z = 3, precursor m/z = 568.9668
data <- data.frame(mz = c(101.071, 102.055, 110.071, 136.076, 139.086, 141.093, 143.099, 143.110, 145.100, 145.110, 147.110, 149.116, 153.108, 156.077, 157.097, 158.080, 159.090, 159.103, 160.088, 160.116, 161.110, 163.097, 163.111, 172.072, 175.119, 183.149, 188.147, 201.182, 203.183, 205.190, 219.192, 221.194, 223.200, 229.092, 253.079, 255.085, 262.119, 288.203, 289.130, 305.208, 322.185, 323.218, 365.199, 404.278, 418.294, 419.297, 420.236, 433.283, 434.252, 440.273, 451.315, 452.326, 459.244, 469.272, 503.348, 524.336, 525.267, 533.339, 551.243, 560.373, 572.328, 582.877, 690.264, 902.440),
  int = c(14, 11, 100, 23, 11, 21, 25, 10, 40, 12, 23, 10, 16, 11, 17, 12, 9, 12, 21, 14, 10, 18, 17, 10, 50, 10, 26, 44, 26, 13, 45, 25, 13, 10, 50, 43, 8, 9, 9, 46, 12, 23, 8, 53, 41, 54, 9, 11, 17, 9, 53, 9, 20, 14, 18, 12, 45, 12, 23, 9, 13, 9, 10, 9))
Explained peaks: 101.071 [immonium Q], 102.055 [immonium E], 110.071 [immonium H], 175.119 [y1+], 322.185 [y2+], 404.278 [b1+], 459.244 [y3+], 503.348 [b2+], 560.373 [b3+], 572.328 [y4+], 902.440 [y7+]
Candidate: (itraq8)-VVGQDSNEIHFR
Confidence: 99%
Monoisotopic mass: 1703.8898 Da
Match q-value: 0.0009
From protein: Small ubiquitin-related modifier (SUMO-1, C5I773)
Protein's organism: Penaeus vannamei
Order not shown by the fragments: Q4-D5, S6-E8

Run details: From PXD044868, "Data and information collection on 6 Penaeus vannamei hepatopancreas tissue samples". Species: Penaeus vannamei. Sample details: material: hepatopancreas; treatment: white spot syndrome virus infection; time: 12 h post infection. The digesting enzyme was trypsin. Spectra from Q Exactive HF.